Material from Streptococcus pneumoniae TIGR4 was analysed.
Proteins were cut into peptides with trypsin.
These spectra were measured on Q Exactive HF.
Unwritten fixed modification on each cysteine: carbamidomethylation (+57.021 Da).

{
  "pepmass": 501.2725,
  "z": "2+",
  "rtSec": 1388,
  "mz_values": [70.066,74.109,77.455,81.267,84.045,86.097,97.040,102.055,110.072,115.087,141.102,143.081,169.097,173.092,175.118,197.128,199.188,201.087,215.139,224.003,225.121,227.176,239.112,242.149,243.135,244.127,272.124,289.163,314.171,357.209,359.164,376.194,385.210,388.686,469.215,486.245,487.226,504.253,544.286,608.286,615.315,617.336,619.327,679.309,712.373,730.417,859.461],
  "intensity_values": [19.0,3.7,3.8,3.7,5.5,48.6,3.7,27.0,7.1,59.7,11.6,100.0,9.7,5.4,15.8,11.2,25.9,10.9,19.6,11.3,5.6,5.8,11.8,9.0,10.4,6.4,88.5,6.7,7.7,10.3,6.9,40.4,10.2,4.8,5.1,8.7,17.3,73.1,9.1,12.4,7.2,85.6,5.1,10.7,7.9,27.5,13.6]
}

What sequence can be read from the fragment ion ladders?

The neutral mass of the precursor (m/z 501.2725, 2+) is 1000.530 Da.

Reading the y ions from the C-terminus, with water plus a proton (19.018) as the start:
y1 175.118: +156.100 = R
y2 289.163: +114.045 = N
y3 376.194: +87.031 = S
y4 504.253: +128.059 = Q
y5 617.336: +113.083 = L/I
y6 730.417: +113.081 = L/I
y7 859.461: +129.044 = E
How far from the last y ion to MH+? 142.08 = a mass that would fit A + A

The b ladder begins at 1.007 (a proton) and is read from the N-terminus:
b2 143.081: +142.074 = a mass that would fit A + A
b3 272.124: +129.043 = E
b4 385.210: +113.086 = L/I

That gives [142.074 Da]ELLQSNR; these steps do not settle the rest. L stands for leucine or isoleucine, which have the same mass.

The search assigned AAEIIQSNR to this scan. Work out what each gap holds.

AA weighs 142.074, for the gap of 142.074.
Calculated mass 1000.530 Da; observed 1000.530 Da.

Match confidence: very strong
Identified fragments: 175.118 (y1); 289.163 (y2); 376.194 (y3); 504.253 (y4); 617.336 (y5); 730.417 (y6); 859.461 (y7); 143.081 (b2); 272.124 (b3); 385.210 (b4); 359.164 (y3-NH3); 486.245 (y4-H2O); 487.226 (y4-NH3); 115.087 (a2); 244.127 (a3); 173.092 (internal AE-CO); 201.087 (internal AE); 215.139 (internal EI-CO); 227.176 (internal II); 242.149 (internal IQ); 243.135 (internal EI); 314.171 (internal AEI); 84.045 (imm E-H2O); 86.097 (imm L/I); 102.055 (imm E)